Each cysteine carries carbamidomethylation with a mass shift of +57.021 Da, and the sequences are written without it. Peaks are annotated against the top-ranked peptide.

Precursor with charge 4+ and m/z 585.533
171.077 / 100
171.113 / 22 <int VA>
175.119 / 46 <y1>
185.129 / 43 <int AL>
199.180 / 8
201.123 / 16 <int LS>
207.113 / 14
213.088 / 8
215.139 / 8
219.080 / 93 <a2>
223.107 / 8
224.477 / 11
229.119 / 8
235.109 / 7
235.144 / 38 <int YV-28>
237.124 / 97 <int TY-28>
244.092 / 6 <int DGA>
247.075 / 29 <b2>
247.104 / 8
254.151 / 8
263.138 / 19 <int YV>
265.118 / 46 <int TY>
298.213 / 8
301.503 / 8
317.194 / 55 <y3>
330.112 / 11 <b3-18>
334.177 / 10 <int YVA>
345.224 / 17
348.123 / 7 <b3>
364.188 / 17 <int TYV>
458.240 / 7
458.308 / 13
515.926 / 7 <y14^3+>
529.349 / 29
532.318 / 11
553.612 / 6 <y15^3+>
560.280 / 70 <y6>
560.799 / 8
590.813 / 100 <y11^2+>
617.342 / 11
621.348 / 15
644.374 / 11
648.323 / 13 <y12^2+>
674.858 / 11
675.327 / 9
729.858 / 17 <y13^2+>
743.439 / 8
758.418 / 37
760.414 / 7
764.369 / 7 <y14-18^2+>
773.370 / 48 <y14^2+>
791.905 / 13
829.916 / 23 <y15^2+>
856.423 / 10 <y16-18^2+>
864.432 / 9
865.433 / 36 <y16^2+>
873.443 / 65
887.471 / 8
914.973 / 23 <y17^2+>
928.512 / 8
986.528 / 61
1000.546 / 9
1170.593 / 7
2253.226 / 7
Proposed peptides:
#1 DMTYVALSYDHRLVDGADAAR	0.99
Modified residues: none; Monoisotopic mass: 2338.1012 Da; Bonds covered: 12 of 20; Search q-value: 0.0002; Protein: Dihydrolipoamide acetyltransferase component of pyruvate dehydrogenase complex (sucB, A0ABY6I6W8); Protein positions: 567-587; Taxon: Streptomyces peucetius; Neutral mass: 2338.103 Da; Order taken from the database: D1-M2, H11-D15, G16-D18

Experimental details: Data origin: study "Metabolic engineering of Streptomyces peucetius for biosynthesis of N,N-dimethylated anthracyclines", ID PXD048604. The sample was sourced from Streptomyces peucetius subsp. caesius. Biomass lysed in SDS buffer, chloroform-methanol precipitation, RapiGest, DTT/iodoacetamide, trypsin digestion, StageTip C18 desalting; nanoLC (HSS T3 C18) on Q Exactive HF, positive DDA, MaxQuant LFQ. For digestion, trypsin was used. Setup: Q Exactive HF, HCD.